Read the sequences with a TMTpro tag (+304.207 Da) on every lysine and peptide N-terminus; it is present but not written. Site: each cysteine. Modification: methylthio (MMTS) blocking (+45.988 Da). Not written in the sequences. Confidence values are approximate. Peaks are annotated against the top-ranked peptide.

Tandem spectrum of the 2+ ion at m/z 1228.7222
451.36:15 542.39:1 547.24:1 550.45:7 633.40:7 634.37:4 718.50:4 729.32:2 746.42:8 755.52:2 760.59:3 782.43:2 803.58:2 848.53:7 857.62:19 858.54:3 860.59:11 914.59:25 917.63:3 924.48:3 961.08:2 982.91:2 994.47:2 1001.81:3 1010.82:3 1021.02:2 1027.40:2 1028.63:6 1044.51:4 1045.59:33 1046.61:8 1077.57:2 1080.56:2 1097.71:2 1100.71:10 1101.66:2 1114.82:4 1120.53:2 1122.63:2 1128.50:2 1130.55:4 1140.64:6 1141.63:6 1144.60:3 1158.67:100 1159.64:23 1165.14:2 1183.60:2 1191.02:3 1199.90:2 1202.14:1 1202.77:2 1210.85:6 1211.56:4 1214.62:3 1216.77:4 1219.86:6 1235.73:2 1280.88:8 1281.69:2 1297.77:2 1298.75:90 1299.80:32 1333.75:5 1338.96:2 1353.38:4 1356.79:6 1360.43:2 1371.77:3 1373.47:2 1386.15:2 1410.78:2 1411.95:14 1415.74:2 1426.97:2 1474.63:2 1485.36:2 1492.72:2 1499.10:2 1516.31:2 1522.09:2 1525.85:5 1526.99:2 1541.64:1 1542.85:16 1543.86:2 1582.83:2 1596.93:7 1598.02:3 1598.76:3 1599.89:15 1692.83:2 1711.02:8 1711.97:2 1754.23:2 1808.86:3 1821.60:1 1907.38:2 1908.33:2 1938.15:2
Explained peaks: 451.36 = y1 +K | 550.45 = y2 +V | 760.59 = y4 +PL | 857.62 = y5 +P | 914.59 = y6 +G | 1100.71 = y8 +GE | 1298.75 = y10 +PT | 1411.95 = y11 +I | 1596.93 = y13 +GQ | 1711.02 = y14 +N | 633.40 = b3 +TLN | 746.42 = b4 +I | 860.59 = b5 +N | 917.63 = b6 +G | 1045.59 = b7 +Q | 1158.67 = b8 +I | 1356.79 = b10 +PT | 1542.85 = b12 +GE | 1599.89 = b13 +G | 1280.88 = y10-18 | 1028.63 = b7-17 | 1140.64 = b8-18 | 1141.63 = b8-17 | 1525.85 = b12-17 | 1582.83 = b13-17 | 718.50 = a4 | 1219.86 = p-18^2+ | 858.54 = y5 isotope | 1046.61 = b7 isotope | 1101.66 = y8 isotope | 1159.64 = b8 isotope | 1299.80 = y10 isotope | 1526.99 = b12-17 isotope | 1543.86 = b12 isotope | 1598.02 = y13 isotope | 1711.97 = y14 isotope
Match: TLNINGQIPTGEGPPLVK
Estimated probability: 99%
Modifications: only the fixed ones | Formula: C98[13C]14H188N24[15N]4O32 | Explained intensity: 77% | Backbone bonds with an ion: 12 of 17 | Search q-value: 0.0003 | Organism: Homo sapiens | Precursor neutral mass: 2455.430 Da | Residues whose order the peaks leave open: T1-N3, P9-T10, G11-E12, P15-L16

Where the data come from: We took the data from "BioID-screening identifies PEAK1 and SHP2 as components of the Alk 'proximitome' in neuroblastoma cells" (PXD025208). Material from Homo sapiens was analysed. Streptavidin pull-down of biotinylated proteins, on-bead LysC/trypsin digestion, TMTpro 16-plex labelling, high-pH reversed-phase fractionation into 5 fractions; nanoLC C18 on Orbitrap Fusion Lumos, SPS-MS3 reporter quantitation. Recorded for this sample: strain: neuroblastoma cell line expressing inducible ALK-BirA*; material: cells; extract: streptavidin pull-down of biotinylated proteins. The digesting enzyme was trypsin. Instrument = Orbitrap Fusion Lumos; fragmentation = CID. Fragments were measured at unit resolution, so match them within 0.5 m/z.